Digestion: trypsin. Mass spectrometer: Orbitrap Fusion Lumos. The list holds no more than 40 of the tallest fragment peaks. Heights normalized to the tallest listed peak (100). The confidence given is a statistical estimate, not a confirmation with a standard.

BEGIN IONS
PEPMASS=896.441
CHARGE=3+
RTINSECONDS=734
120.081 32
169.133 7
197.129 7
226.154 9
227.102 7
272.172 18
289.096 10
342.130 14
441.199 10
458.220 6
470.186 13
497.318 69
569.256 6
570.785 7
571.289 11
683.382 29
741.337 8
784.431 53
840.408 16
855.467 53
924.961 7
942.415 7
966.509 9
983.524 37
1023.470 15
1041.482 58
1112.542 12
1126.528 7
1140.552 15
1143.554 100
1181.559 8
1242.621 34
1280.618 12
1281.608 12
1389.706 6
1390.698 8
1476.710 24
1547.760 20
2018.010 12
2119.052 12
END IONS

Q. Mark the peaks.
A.
| m/z | ion |
|---|---|
| 120.081 | imm(F) |
| 169.133 | a2 |
| 197.129 | b2 |
| 226.154 | internal-PK |
| 227.102 | internal-PE |
| 272.172 | y2 |
| 289.096 | internal-C(+57.02)Q |
| 342.130 | internal-PED |
| 441.199 | b4 |
| 470.186 | internal-PEDQ |
| 497.318 | y4 |
| 569.256 | b5 |
| 683.382 | y6 |
| 784.431 | y7 |
| 840.408 | b8 |
| 855.467 | y8 |
| 983.524 | y9 |
| 1023.470 | b11-H2O |
| 1041.482 | b11 |
| 1126.528 | y10-NH3 |
| 1140.552 | b12 |
| 1143.554 | y10 |
| 1242.621 | y11 |
| 1280.618 | b14-H2O |
| 1547.760 | y14 |
| 2018.010 | y20 |
| 2119.052 | y21 |

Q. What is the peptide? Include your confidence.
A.
1. VPEDQTGLSGGVASFVC(+57.02)QATGEPKPR, near certain, 98%

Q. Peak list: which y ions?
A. y2, y4, y6, y7, y8, y9, y10, y11, y14, y20 and y21.

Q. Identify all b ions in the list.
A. b2, b4, b5, b8, b11 and b12.

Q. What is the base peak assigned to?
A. The annotation at m/z 1143.554 is y10, which stands for the last 10 residues (CQATGEPKPR), charge 1+.

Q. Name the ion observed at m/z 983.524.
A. m/z 983.524: y9, the last 9 residues (QATGEPKPR), charge 1+.